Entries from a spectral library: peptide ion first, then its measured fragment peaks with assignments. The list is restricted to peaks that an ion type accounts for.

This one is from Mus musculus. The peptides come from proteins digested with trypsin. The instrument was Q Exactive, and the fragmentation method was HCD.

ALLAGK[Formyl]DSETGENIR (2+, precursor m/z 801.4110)
157.133 714 a2
175.119 293 y1
185.128 999 b2
214.118 95 internal GK[Formyl]
285.155 103 internal AGK[Formyl]
288.202 74 y2
298.212 530 b3
369.249 91 b4
402.244 152 y3
588.310 252 y5
689.356 287 y6
818.399 110 y7
905.430 635 y8
1020.456 687 y9
1176.545 190 y10
1233.568 994 y11
1304.606 586 y12
1417.690 132 y13
Estimated probability: 90%

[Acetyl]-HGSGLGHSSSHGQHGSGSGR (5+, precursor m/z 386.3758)
152.081 767 a1
158.092 441 y1-NH3
175.119 453 y1
180.076 216 b1
237.099 220 b2
319.172 827 y3
320.150 254 y7-H2O++
329.156 244 y7++
363.141 591 b4-H2O
376.193 652 y4
381.151 774 b4
421.694 234 y9++
463.224 785 y5
520.247 999 y6
620.776 255 y13++
Estimated probability: 90%